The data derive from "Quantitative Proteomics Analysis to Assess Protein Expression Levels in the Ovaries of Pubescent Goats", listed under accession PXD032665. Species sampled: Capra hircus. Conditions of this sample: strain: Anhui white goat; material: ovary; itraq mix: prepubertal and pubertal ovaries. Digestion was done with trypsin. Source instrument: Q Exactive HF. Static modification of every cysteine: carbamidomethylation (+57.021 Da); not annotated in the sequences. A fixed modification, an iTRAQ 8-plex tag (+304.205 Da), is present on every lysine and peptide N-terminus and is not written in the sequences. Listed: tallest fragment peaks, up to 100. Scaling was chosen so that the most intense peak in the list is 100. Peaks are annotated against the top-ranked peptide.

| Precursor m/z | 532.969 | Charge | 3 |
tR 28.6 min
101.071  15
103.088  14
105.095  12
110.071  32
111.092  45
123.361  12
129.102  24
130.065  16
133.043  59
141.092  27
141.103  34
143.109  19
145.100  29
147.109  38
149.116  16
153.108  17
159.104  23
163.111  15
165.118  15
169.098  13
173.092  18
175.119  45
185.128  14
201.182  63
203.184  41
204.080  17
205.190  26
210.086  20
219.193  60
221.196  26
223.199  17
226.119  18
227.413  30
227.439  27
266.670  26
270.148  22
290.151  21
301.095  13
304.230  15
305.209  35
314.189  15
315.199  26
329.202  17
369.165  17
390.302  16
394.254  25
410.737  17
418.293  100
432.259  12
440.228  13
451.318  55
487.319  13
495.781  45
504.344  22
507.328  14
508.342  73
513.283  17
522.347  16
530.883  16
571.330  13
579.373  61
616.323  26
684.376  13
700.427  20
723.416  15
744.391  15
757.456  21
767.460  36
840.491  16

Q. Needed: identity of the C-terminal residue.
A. K (lysine).

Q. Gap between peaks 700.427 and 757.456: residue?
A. The residue matching the gap of 57.029 is glycine (G), residue mass 57.021.

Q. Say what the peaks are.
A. 418.293 -> b1, 508.342 -> y2, 579.373 -> y3, 133.043 -> Imm-C(cam), 451.318 -> y1, 504.344 -> a2, 757.456 -> b5, 700.427 -> b4, 226.119 -> internal PAG, 390.302 -> a1, 840.491 -> b6-H2O, 440.228 -> y6-H2O++

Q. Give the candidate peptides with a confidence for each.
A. LNPAGTCAGK
Match probability: 0.99